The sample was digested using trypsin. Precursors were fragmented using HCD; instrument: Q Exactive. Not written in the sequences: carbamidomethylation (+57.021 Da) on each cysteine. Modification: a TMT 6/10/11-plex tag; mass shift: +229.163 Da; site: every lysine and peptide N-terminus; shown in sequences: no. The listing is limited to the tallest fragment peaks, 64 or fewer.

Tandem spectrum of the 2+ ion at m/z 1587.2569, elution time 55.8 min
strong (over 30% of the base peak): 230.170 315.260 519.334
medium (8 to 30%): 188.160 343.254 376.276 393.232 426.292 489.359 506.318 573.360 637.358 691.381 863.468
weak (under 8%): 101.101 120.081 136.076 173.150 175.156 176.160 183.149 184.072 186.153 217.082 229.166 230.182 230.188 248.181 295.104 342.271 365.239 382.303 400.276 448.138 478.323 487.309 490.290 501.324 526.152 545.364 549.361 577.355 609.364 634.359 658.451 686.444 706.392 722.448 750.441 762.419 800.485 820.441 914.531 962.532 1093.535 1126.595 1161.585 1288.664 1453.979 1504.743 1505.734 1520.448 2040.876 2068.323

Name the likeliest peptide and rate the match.
- IM[+15.9949]FINNCSLTDDSEYYVTAGDE[+14.0157]K, probability 0.90

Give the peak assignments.
120.08: Imm-F | 136.08: Imm-Y | 217.08: internal TD | 230.17: cleaved tag | 315.26: a1 | 343.25: b1 | 376.28: y1 | 426.29: b2-CH4SO | 490.29: b2 | 501.32: y2-H2O | 519.33: y2 | 573.36: b3-CH4SO | 609.36: a3 | 634.36: y3 | 637.36: b3 | 686.44: b4-CH4SO | 691.38: y4 | 722.45: a4 | 750.44: b4 | 762.42: y5 | 800.49: b5-CH4SO | 863.47: y6 | 914.53: b6-CH4SO | 962.53: y7 | 1161.59: b8-CH4SO | 1288.66: y9 | 1504.74: y11 | 1505.73: y11 iso1

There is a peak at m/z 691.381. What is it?
The signal at m/z 691.381 corresponds to y4, namely the last 4 residues (GDEK), charge 1+.

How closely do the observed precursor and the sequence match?
The calculated m/z equals 1587.2566; accordingly, the error equals +0.2 ppm.

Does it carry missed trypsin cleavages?
None were missed.

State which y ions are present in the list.
y1, y2, y3, y4, y5, y6, y7, y9 and y11.